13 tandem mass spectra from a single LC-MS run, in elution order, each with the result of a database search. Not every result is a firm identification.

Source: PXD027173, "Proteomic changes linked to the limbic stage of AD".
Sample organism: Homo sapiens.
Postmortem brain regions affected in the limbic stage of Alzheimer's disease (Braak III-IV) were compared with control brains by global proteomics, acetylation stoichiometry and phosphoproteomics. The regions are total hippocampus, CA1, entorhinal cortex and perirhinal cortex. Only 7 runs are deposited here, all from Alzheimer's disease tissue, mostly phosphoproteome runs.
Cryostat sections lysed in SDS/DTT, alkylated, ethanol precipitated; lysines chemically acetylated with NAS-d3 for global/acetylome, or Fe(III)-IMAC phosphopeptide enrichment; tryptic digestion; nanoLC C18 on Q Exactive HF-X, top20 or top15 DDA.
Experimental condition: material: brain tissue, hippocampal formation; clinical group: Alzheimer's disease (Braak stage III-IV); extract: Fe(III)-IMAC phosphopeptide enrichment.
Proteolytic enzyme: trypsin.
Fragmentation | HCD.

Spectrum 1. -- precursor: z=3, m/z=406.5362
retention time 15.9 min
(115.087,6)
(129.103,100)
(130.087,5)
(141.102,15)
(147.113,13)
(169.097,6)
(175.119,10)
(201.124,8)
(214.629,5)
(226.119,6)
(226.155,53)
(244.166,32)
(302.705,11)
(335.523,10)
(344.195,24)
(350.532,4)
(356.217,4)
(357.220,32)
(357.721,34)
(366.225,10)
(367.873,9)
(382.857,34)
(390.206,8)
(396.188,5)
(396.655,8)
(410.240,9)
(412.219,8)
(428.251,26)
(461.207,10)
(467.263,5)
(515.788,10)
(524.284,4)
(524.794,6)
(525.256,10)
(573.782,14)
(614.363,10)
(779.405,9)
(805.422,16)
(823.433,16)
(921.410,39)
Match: APKPQTS[Phospho]PSPK (confidence 0.75); or APKPQT[Phospho]SPSPK (confidence 0.20)
Taxon: Homo sapiens
What each peak is (first sequence):
- y1, 147.113
- y2, 244.166
- y4, 428.251
- y4^2, 214.629
- y8, 921.410
- y8^2, 461.207
- y9^2, 525.256
- y10^2, 573.782
- y10^3, 382.857
- b2, 169.097
- y1-18, 129.103
- y1-17, 130.087
- y2-18, 226.155
- y4-18, 410.240
- y8-98, 823.433
- y8-98^2, 412.219
- y10-98^2, 524.794
- a2, 141.102

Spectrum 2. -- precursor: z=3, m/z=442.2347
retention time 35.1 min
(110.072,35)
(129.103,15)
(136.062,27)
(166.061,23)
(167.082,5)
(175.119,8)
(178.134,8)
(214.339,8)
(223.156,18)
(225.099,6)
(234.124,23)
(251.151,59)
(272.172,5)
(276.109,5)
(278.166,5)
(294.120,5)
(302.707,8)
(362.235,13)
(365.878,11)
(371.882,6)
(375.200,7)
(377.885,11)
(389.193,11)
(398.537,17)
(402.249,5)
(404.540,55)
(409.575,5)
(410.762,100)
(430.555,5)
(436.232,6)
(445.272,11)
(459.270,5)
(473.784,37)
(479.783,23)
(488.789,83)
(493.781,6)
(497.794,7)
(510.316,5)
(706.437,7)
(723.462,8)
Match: LHSS[Phospho]PPVVRPR (confidence 0.95); or LHS[Phospho]SPPVVRPR (confidence 0.05)
Calculated monoisotopic mass: 1323.6813 Da | Precursor mass error: +0.8 ppm | Taxon: Homo sapiens
What each peak is (first sequence):
- y1, 175.119
- y2, 272.172
- y6, 723.462
- y6^2, 362.235
- y7^2, 410.762
- y10^3, 404.540
- b2, 251.151
- y4-17, 510.316
- y6-17, 706.437
- y7-17^2, 402.249
- y8-98^2, 445.272
- y9-98^2, 488.789
- a2, 223.156
- parent-98^3, 409.575
- parent-18^3, 436.232
- int. HS, 225.099
- imm. H, 110.072

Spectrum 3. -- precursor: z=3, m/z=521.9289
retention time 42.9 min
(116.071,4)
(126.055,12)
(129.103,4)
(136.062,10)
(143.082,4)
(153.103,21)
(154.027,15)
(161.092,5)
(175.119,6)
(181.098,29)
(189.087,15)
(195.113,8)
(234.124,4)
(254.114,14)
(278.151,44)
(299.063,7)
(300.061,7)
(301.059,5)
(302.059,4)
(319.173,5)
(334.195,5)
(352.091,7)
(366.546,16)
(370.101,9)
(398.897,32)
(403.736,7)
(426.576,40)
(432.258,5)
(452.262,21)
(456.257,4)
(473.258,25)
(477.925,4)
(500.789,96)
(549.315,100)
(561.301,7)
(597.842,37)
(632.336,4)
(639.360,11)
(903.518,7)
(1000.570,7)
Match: STT[Phospho]PPPPPPRPPSR (confidence 0.98)
Calculated monoisotopic mass: 1562.7606 Da | Precursor mass error: +2.7 ppm | Taxon: Homo sapiens
What each peak is:
- y1, 175.119
- y4, 456.257
- y7^2, 403.736
- y8, 903.518
- y8^2, 452.262
- y9, 1000.570
- y9^2, 500.789
- y10^2, 549.315
- y11^2, 597.842
- y11^3, 398.897
- b2, 189.087
- b3, 370.101
- y12-98^2, 639.360
- b3-18, 352.091
- a2, 161.092
- int. PP, 195.113

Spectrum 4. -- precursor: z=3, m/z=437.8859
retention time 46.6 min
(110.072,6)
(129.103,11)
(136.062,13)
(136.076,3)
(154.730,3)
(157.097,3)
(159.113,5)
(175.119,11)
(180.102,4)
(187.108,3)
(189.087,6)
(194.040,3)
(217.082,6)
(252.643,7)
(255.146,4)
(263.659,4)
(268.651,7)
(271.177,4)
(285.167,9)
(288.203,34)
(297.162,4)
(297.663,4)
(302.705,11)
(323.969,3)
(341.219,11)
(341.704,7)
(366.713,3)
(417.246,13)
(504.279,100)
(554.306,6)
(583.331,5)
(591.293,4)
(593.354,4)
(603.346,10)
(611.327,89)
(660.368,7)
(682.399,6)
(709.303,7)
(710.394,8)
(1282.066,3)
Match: RQLS[Phospho]SGVSEIR (confidence 0.65); or RQLSS[Phospho]GVSEIR (confidence 0.30)
Taxon: Homo sapiens
What each peak is (first sequence):
- y1, 175.119
- y2, 288.203
- y3, 417.246
- y4, 504.279
- y4^2, 252.643
- y5, 603.346
- y6, 660.368
- b2, 285.167
- b6, 709.303
- y2-17, 271.177
- b5-98, 554.306
- b6-98, 611.327
- b7-98, 710.394
- int. GV-28, 129.103
- int. GV, 157.097
- int. VS-28, 159.113
- int. VS, 187.108
- int. SE-28, 189.087
- int. SE, 217.082

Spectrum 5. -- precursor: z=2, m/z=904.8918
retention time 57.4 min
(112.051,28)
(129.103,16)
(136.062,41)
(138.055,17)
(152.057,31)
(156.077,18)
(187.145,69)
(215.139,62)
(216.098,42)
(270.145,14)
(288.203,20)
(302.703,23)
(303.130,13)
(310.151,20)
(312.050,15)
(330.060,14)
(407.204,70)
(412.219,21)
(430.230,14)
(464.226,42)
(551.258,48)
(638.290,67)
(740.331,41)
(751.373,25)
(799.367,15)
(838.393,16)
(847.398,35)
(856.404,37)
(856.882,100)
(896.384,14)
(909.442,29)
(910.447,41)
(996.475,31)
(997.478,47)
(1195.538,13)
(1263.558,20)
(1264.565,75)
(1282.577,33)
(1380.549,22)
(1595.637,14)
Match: TLSQS[Phospho]SESGTLSSGPPGH (confidence 0.55); or TLSQSS[Phospho]ESGTLSSGPPGH (confidence 0.40)
Taxon: Homo sapiens
What each peak is (first sequence):
- y1, 156.077
- y3, 310.151
- y4, 407.204
- y5, 464.226
- y6, 551.258
- y7, 638.290
- y8, 751.373
- y10, 909.442
- y11, 996.475
- b2, 215.139
- b4, 430.230
- b4-18, 412.219
- a2, 187.145
- parent-17^2, 896.384
- int. SQ, 216.098

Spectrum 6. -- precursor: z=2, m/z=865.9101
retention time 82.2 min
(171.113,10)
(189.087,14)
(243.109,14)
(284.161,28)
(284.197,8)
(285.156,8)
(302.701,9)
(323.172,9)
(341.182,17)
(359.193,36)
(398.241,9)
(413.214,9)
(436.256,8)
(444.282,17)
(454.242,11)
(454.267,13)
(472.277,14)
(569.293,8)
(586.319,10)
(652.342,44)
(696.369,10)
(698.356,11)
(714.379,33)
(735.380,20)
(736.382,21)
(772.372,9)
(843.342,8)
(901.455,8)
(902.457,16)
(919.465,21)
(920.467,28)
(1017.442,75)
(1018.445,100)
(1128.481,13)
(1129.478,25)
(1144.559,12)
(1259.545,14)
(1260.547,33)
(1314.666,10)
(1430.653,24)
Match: STIGLNQPST[Phospho]PTHAAGV (confidence 0.90); or STIGLNQPS[Phospho]TPTHAAGV (confidence 0.10)
Calculated monoisotopic mass: 1729.8036 Da | Precursor mass error: +1.2 ppm | Taxon: Homo sapiens
What each peak is (first sequence):
- y5, 454.242
- y7, 652.342
- y10, 1017.442
- y12, 1259.545
- b2, 189.087
- b4, 359.193
- b5, 472.277
- b6, 586.319
- b7, 714.379
- y8-98, 735.380
- y10-98, 919.465
- y11-17, 1128.481
- b3-18, 284.161
- b4-18, 341.182
- b5-18, 454.267
- b6-17, 569.293
- b7-18, 696.369
- b12-17, 1260.547
- a5, 444.282
- int. IG, 171.113
- int. NQ, 243.109
- int. IGL, 284.197
- int. GLN, 285.156
- int. IGLN, 398.241
- int. GLNQ, 413.214

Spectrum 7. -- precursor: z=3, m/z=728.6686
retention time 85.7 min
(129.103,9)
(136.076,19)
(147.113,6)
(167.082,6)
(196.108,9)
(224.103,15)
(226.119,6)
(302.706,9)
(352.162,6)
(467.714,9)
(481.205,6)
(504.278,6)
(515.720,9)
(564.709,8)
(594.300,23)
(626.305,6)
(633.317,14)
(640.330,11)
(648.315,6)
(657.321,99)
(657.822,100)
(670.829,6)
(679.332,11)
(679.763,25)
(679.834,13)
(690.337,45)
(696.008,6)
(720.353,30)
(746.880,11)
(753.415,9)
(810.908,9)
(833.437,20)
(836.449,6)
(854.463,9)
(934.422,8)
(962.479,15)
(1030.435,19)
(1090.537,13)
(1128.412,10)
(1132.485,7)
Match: KPDAEVLTVES[Phospho]PEEEAMTK at M+1 (confidence 0.90)
Calculated monoisotopic mass: 2181.9752 Da | Taxon: Homo sapiens
What each peak is:
- y1, 147.113
- y8, 934.422
- y8^2, 467.714
- b6, 640.330
- b7, 753.415
- b8, 854.463
- y1-18, 129.103
- y10-98, 1132.485
- b8-18, 836.449

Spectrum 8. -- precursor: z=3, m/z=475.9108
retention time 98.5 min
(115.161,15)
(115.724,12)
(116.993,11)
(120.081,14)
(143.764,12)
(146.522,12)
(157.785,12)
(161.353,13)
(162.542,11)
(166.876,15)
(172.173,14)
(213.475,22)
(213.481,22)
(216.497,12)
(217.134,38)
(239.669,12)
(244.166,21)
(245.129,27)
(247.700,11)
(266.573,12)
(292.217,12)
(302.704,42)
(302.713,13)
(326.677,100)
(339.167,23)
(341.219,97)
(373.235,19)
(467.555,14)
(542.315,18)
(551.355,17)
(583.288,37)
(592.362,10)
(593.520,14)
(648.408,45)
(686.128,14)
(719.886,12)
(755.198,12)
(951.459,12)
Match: PFPTGT[Phospho]PPPLPPK (confidence 0.80); or PFPT[Phospho]GTPPPLPPK (confidence 0.20)
Taxon: Homo sapiens
What each peak is (first sequence):
- y2, 244.166
- y3, 341.219
- y5, 551.355
- y6, 648.408
- y7^2, 373.235
- b2, 245.129
- y11-98^2, 542.315
- b6-98, 583.288
- a2, 217.134
- imm. F, 120.081

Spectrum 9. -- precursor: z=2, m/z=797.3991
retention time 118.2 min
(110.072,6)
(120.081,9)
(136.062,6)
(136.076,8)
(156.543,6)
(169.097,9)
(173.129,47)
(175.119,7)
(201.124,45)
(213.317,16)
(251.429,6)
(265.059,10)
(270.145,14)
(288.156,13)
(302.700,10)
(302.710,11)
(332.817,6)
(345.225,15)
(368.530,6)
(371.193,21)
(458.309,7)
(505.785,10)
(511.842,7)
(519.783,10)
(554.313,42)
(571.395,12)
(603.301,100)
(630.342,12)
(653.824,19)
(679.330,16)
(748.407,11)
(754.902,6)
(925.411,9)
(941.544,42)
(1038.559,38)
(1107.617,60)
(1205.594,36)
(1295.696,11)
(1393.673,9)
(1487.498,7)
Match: TVSTPS[Phospho]PSADLLGLR (confidence 0.99)
Calculated monoisotopic mass: 1592.7811 Da | Precursor mass error: +1.6 ppm | Taxon: Homo sapiens
What each peak is:
- y1, 175.119
- y3, 345.225
- y4, 458.309
- y5, 571.395
- y9, 941.544
- y11, 1205.594
- y11^2, 603.301
- y12^2, 653.824
- y13, 1393.673
- b2, 201.124
- b3, 288.156
- y10-98^2, 505.785
- y11-98, 1107.617
- y11-98^2, 554.313
- y13-98, 1295.696
- b3-18, 270.145
- b4-18, 371.193
- a2, 173.129
- parent-98^2, 748.407
- int. PS[Phospho], 265.059

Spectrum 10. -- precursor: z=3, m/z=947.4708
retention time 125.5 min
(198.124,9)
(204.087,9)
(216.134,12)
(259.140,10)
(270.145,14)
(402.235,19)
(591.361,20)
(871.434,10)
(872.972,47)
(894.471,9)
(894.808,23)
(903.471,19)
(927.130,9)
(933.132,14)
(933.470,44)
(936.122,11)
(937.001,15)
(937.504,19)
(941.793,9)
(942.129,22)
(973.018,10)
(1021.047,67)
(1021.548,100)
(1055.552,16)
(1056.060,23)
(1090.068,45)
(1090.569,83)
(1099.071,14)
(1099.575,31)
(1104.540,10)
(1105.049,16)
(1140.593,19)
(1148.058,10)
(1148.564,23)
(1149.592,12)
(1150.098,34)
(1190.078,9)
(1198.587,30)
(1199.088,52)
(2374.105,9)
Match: VSTRTSS[Phospho]PAQGAEASVSALRPDLGFVR at M+1 (confidence 0.90)
Calculated monoisotopic mass: 2838.4025 Da | Taxon: Homo sapiens
What each peak is:
- y5, 591.361
- y17^2, 872.972
- y18^2, 937.001
- y20^2, 1021.047
- y21^2, 1104.540
- y22^2, 1148.058
- y23^2, 1198.587
- y21-98^2, 1055.552
- y22-98^2, 1099.071
- y23-98^2, 1149.592
- y23-17^2, 1190.078
- b3-18, 270.145
- y18^2 M+1, 937.504
- y20^2 M+1, 1021.548
- y21-98^2 M+1, 1056.060
- y22-98^2 M+1, 1099.575
- y21^2 M+1, 1105.049
- y22^2 M+1, 1148.564
- y23-98^2 M+1, 1150.098
- y23^2 M+1, 1199.088

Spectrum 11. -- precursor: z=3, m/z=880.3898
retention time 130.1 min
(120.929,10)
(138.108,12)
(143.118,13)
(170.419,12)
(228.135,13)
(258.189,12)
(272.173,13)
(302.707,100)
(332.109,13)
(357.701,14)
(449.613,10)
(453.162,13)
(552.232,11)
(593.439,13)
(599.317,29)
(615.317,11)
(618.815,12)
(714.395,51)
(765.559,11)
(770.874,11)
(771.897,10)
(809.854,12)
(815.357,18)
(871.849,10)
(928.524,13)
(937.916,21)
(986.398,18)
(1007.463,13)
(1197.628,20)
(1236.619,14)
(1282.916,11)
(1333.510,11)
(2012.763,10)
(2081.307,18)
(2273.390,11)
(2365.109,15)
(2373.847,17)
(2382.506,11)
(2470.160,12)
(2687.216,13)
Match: AVS[Phospho]EDVSN[Deamidated]GSSGSPSPGDTLPWNLGK (confidence 0.50)
What each peak is:
- y6, 714.395
- y6^2, 357.701
- y8, 928.524
- y11, 1197.628
- y11^2, 599.317
- y25-98, 2470.160
- a2, 143.118

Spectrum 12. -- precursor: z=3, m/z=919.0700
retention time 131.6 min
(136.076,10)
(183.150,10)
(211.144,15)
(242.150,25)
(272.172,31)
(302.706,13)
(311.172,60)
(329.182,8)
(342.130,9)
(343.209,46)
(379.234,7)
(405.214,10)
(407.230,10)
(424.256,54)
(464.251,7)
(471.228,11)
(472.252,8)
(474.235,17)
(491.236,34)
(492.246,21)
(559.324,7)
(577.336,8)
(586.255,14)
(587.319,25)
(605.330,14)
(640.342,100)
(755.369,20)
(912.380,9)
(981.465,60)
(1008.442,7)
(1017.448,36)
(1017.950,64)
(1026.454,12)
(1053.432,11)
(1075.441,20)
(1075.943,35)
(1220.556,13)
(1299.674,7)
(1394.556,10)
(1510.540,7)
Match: GAIYSIPIMEDGGGGSST[Phospho]PEDPAEAPR at M+1 (confidence 0.35); or GAIYSIPIMEDGGGGS[Phospho]STPEDPAEAPR at M+1 (confidence 0.25); or GAIYSIPIMEDGGGGSS[Phospho]TPEDPAEAPR at M+1 (confidence 0.25)
Taxon: Homo sapiens
What each peak is (first sequence):
- y2, 272.172
- y3, 343.209
- y4, 472.252
- y6, 640.342
- y7, 755.369
- y9, 981.465
- y9^2, 491.236
- y21^2, 1075.441
- b3, 242.150
- b4, 405.214
- b5, 492.246
- b6, 605.330
- y21-98^2, 1026.454
- b5-18, 474.235
- b6-18, 587.319
- a5, 464.251
- a6, 577.336
- int. IP-28, 183.150
- int. IP, 211.144
- int. PED, 342.130
- int. PIME, 471.228
- int. PIMED, 586.255
- imm. Y, 136.076
- y21^2 M+1, 1075.943

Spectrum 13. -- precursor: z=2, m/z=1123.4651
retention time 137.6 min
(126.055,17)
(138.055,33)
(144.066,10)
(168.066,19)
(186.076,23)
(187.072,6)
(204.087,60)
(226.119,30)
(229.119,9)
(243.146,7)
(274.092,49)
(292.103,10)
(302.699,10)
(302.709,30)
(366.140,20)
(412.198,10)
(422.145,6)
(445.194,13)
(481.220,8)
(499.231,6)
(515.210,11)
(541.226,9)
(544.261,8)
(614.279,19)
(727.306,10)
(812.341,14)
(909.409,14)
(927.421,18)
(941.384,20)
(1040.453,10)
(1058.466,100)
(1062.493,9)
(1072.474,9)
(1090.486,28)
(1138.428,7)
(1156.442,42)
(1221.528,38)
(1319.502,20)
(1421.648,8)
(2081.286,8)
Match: ADEPQWSLYPSDSQVS[Phospho]EEV (confidence 0.85); or ADEPQWSLYPSDS[Phospho]QVSEEV (confidence 0.05)
Calculated monoisotopic mass: 2244.9100 Da | Precursor mass error: +2.5 ppm | Taxon: Homo sapiens
What each peak is (first sequence):
- y10, 1156.442
- y11, 1319.502
- b2, 187.072
- b5, 541.226
- b6, 727.306
- b8, 927.421
- b9, 1090.486
- y2-18, 229.119
- y4-98, 445.194
- y5-98, 544.261
- y10-98, 1058.466
- y10-18, 1138.428
- y11-98, 1221.528
- y13-98, 1421.648
- b8-18, 909.409
- b9-18, 1072.474
- a9, 1062.493
- int. PQ, 226.119
- int. PQW, 412.198
- int. PQWS, 499.231
- int. PSDSQ, 515.210
- int. PSDSQV, 614.279